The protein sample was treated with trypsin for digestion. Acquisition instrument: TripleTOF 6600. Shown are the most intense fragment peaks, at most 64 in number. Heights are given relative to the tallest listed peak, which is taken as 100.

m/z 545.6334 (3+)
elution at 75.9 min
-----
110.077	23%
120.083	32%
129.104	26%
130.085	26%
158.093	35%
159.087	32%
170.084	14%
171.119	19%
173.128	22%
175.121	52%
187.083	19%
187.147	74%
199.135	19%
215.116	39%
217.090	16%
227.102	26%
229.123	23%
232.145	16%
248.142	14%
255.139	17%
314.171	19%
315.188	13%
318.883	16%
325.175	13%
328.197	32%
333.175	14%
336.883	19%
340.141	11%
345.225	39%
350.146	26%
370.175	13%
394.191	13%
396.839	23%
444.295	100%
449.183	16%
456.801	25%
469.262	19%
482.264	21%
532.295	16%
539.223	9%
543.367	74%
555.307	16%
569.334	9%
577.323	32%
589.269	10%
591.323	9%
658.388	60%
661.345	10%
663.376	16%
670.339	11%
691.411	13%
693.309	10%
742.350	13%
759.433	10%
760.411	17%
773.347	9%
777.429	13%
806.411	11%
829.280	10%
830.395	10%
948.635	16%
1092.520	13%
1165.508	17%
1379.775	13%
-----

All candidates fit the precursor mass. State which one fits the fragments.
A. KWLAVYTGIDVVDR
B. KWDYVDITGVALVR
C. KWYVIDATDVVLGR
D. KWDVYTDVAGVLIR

Choice C, KWYVIDATDVVLGR.

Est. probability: 0.99
Annotation:
ion	m/z
b2++	158.093
y1	175.121
y2-NH3	215.116
int(DVV)	314.171
b2	315.188
y3-NH3	328.197
y3	345.225
y4	444.295
y5	543.367
b4	577.323
y6	658.388
y7	759.433
b9	1092.520